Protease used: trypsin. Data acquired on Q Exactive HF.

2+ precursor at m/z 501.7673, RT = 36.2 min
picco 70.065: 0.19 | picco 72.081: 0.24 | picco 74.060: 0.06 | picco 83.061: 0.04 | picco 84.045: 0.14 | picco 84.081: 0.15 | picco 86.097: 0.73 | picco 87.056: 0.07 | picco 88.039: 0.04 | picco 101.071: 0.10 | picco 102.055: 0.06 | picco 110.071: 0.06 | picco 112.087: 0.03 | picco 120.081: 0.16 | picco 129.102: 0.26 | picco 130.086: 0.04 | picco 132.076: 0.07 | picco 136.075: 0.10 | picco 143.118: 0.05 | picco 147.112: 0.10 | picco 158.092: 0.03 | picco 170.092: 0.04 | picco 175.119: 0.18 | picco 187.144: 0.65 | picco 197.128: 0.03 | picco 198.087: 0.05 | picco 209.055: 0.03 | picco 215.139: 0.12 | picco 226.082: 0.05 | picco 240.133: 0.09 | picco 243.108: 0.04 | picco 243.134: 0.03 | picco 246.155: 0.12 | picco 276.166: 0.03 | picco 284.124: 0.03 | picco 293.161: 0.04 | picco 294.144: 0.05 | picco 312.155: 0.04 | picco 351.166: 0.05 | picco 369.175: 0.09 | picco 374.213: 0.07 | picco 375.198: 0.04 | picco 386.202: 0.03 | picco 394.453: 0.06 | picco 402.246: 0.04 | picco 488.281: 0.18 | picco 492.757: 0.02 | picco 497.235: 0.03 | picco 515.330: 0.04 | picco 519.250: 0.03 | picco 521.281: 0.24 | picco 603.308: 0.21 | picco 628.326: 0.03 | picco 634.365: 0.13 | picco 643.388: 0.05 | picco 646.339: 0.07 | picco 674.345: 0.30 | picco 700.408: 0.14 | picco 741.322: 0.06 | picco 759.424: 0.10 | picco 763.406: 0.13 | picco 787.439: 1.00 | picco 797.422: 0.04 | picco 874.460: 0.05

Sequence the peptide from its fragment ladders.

The neutral mass calculated from the precursor m/z 501.7673 and charge 2+ is 1001.520 Da.

Reading the y ions from the C-terminus, with water plus a proton (19.018) as the start:
y1 175.119: +156.101 = R
y2 246.155: +71.036 = A
y3 375.198: +129.043 = E
y4 488.281: +113.083 = L/I
y5 603.308: +115.027 = D
y6 674.345: +71.037 = A
y8 874.460: +200.115 = perhaps L/I + S, or T + V (order unknown)
Difference between MH+ and the last y ion: 128.07 = Q

Together the steps give Q<gap 200.115>ADLEAR, with each open stretch written as its mass. Each L may be isoleucine.

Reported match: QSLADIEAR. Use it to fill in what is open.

Gap 200.115 -> SL (200.116)
Its calculated mass is 1001.514 Da, and the precursor gives 1001.520.

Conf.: high
Peak labels: 84.045 imm(E-H2O) | 86.097 imm(L/I) | 88.039 imm(D) | 101.071 a1 | 102.055 imm(E) | 112.087 imm(R-NH3) | 158.092 y1-NH3 | 175.119 y1 | 198.087 b2-H2O | 215.139 int IE-CO | 243.134 int IE | 246.155 y2 | 312.155 b3-NH3 | 375.198 y3 | 488.281 y4 | 492.757 parent-H2O²⁺ | 497.235 b5-H2O | 603.308 y5 | 628.326 b6 | 674.345 y6 | 874.460 y8